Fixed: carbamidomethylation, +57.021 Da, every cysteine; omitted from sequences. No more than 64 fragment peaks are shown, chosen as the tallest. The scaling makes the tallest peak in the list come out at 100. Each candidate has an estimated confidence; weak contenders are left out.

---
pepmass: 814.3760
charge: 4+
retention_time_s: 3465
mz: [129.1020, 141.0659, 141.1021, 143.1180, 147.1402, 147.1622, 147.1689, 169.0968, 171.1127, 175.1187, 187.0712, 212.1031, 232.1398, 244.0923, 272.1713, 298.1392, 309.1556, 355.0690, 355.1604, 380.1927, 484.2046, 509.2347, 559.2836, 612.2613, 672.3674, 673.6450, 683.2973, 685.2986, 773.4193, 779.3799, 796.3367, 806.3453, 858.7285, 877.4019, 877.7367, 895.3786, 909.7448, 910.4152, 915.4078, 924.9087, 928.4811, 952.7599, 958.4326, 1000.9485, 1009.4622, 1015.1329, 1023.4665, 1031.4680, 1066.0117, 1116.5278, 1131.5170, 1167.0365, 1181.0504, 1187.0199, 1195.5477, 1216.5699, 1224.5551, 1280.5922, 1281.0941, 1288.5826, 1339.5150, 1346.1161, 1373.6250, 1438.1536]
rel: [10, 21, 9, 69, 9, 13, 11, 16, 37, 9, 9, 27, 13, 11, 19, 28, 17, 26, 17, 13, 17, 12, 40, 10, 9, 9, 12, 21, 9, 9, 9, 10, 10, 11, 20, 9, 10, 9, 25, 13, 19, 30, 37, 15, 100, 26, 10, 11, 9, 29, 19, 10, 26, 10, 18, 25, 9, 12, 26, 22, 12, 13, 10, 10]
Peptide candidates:
#1 [Delta:H(2)C(2)]-GGAPAEGEGAAETLPEASRAVENGCCTPKEGR [40%]
Observed mass: 3253.475 Da
Identified fragments: b2+ (141.0659); y1+ (175.1187); b3+ (212.1031); y2+ (232.1398); internal-GEG (244.0923); internal-PAE (298.1392); b4+ (309.1556); internal-PAEG (355.1604); b5+ (380.1927); internal-PAEGE (484.2046); b6+ (509.2347); y18-NH3++ (1000.9485); y18++ (1009.4622); y29+++ (1015.1329); y19++ (1066.0117); y20++ (1116.5278); y21++ (1181.0504); b25-H2O++ (1195.5477); y22++ (1216.5699); y24++ (1280.5922); y24++ isotope (1281.0941); y26++ (1373.6250); y27++ (1438.1536)

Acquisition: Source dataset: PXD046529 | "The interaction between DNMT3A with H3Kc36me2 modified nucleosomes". Species of origin: Homo sapiens. Digest: trypsin. Instrument: Orbitrap Fusion Lumos.